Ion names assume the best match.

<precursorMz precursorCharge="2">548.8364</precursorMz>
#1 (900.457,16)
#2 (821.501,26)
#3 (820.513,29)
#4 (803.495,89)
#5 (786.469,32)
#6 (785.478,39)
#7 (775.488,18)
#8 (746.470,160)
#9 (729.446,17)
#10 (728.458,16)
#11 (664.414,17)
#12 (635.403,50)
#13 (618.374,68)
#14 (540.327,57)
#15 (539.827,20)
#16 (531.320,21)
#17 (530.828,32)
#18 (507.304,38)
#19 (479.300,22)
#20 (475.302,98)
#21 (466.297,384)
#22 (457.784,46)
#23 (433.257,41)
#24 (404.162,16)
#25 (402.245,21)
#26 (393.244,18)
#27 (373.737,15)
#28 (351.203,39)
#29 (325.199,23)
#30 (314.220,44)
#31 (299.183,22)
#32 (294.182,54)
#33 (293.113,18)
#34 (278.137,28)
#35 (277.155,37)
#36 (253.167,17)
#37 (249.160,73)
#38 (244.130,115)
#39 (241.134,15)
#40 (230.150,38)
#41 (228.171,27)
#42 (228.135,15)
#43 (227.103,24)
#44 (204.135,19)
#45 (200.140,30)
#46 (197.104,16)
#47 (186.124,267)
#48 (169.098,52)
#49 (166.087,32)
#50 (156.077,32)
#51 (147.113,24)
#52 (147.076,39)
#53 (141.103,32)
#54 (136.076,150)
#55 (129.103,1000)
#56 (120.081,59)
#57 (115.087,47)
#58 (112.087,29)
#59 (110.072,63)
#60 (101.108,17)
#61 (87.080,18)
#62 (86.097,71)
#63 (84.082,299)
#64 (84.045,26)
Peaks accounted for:
y1 +F	166.087
y2 +K	294.182
y3 +G	351.203
y4 +K	479.300
y6 +GK	664.414
y7 +R	820.513
b2 +YL	277.155
b3 +R	433.257
b5 +GK	618.374
b6 +K	746.470
b6++	373.737
b7 +G	803.495
b7++	402.245
b8++ +K	466.297
b6-H2O	728.458
b6-NH3	729.446
b7-H2O	785.478
b7-NH3	786.469
b7-H2O++	393.244
b8-NH3++	457.784
a2	249.160
precursor-H2O++	539.827
precursor-NH3++	540.327
internal-GKK	314.220
K-NH3 immonium	84.082
L/I immonium	86.097
K immonium	101.108
R-NH3 immonium	112.087
F immonium	120.081
Y immonium	136.076
Top candidate: YLRGKKGKF
Reliability: 0.99
Formula: C52H85N15O11
Calculated mass: 1095.6553 Da
Backbone bonds with an ion: 6 of 8
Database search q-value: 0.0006
Protein match: Large ribosomal subunit protein bL19 (rplS, A0A0K2GG95)
Protein positions: 98-106
Protein's organism: Nitrospira moscoviensis
Neutral mass: 1095.658 Da
Order not shown by the fragments: Y1-L2, G4-K5

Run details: Sample origin: Nitrospira moscoviensis. The sample: strain: M-1; genome: NZ_CP011801.1; material: cells; medium: NOB mineral salts medium with nitrite; setting: membrane bioreactor, steady state; extract: membrane protein fraction (DDM solubilised). Protease: chymotrypsin. The measurements were made on Q Exactive.